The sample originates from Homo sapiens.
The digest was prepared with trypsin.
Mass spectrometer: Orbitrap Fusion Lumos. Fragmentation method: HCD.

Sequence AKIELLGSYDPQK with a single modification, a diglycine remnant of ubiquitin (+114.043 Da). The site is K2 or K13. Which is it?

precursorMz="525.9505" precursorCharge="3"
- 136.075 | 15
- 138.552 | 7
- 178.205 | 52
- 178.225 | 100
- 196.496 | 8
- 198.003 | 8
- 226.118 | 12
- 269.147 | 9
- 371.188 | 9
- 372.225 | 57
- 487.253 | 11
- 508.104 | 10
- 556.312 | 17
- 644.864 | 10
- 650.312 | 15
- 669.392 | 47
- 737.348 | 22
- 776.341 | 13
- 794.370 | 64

Site assignment: K2 (AK(+114.04)IELLGSYDPQK). Looking at y(3) at 372.225, b(5) at 669.392 and y(7) at 794.370, the match is with K2, not with K13.

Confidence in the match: near certain
Ions assigned:
- y(3), 372.23
- y(4), 487.25
- y(5), 650.31
- y(6), 737.35
- y(7), 794.37
- b(4), 556.31
- b(5), 669.39
- internal PQ, 226.12
- imm(Y), 136.08